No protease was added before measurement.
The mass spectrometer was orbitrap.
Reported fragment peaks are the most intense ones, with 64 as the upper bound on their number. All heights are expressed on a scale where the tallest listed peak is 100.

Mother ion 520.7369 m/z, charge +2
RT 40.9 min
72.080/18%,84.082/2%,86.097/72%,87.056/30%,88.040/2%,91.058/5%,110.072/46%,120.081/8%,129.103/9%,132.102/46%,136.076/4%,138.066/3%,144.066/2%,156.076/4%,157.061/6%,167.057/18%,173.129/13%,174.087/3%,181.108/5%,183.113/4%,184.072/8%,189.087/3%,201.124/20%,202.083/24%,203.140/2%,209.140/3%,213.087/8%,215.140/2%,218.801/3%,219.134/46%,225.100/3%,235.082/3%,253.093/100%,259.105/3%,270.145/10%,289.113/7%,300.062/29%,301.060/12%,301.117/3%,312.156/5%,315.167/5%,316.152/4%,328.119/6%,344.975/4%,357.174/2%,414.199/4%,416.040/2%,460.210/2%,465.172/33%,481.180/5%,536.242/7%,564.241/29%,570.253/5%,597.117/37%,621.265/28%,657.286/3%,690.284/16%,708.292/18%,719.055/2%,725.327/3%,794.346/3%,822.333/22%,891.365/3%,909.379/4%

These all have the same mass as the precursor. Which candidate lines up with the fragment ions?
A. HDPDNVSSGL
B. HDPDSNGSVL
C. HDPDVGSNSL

C = HDPDVGSNSL. For the b and y ions, the match counts are 4 for A, 4 for B and 9 for C.

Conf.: very high, 99%
Matched peaks: Imm-V (72.080) | Imm-L/I (86.097) | Imm-N (87.056) | Imm-D (88.040) | Imm-H (110.072) | y1 (132.102) | int SN-CO (174.087) | int SN-H2O (184.072) | y2-H2O (201.124) | int SN (202.083) | int DP (213.087) | y2 (219.134) | a2 (225.100) | b2-H2O (235.082) | b2 (253.093) | int GSN (259.105) | int SNS (289.113) | int PDV (312.156) | y3-H2O (315.167) | y3-NH3 (316.152) | y5-NH3 (460.210) | b4 (465.172) | b5 (564.241) | int PDVGSN (570.253) | b6 (621.265) | b7-H2O (690.284) | b7 (708.292) | a8 (794.346) | b8 (822.333) | b9-H2O (891.365) | b9 (909.379)